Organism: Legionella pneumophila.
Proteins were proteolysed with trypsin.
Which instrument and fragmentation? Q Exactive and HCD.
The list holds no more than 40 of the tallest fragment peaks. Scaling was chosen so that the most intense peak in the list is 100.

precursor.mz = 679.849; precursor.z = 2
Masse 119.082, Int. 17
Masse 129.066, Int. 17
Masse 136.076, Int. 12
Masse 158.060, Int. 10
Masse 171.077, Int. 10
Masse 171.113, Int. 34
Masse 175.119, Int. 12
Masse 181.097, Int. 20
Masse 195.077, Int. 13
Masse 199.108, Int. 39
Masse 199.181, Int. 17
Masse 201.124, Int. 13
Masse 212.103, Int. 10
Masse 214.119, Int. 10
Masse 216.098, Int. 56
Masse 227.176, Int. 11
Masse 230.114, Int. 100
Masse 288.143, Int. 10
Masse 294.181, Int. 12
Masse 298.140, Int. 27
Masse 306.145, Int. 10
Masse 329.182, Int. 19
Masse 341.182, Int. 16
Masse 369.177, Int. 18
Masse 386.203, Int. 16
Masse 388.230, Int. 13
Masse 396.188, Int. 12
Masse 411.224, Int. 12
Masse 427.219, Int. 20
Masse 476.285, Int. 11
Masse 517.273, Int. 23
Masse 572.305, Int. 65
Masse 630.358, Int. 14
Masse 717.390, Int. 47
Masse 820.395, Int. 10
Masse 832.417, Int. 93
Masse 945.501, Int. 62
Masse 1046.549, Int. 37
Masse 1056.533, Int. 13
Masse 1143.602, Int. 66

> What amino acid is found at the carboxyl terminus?
Residue: arginine (R).

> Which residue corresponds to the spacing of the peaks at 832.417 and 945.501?
The distance between the peaks is 113.084, which fits the residue mass of leucine or isoleucine (L/I), 113.084.

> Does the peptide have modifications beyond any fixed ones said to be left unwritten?
No reportable modification.

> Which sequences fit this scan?
TNPTIDSIEVNR
Reliability: near certain, 99%

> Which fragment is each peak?
175.119 is y1, 388.230 is y3, 517.273 is y4, 630.358 is y5, 717.390 is y6, 832.417 is y7, 945.501 is y8, 1046.549 is y9, 1143.602 is y10, 572.305 is y10++, 216.098 is b2, 396.188 is b4-H2O, 171.113 is int. PT-CO, 181.097 is int. PT-H2O, 199.108 is int. PT, 201.124 is int. SI, 212.103 is int. NP, 214.119 is int. VN, 427.219 is int. PTID

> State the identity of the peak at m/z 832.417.
m/z 832.417, ion y7, the last 7 residues (DSIEVNR), charge 1+.

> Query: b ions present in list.
b2.